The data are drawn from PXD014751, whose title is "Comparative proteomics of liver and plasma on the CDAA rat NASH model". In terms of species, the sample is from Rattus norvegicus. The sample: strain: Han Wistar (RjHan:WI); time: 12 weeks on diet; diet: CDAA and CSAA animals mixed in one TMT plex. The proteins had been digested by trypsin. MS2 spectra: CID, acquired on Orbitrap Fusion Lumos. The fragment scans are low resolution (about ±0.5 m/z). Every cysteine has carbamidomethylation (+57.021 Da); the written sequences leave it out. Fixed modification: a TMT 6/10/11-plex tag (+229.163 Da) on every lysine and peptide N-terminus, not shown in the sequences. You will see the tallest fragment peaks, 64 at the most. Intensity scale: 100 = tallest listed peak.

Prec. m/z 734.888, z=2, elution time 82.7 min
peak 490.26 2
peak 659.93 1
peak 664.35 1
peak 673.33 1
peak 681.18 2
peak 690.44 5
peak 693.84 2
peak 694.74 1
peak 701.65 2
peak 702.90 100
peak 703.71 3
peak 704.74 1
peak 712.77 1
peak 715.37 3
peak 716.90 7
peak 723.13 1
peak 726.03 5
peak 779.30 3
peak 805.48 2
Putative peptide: SM(+15.99)AEDTVNK
Match confidence: good
Theoretical neutral mass: 1467.7645 Da
Cleavages seen: 2 of 8
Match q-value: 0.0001
Protein match: Glycerol-3-phosphate dehydrogenase, mitochondrial (Gpd2, P35571)
Protein's organism: Rattus norvegicus
Peak labels: 664.35 -> b4; 690.44 -> y4; 726.03 -> precursor-H2O²⁺; 779.30 -> b5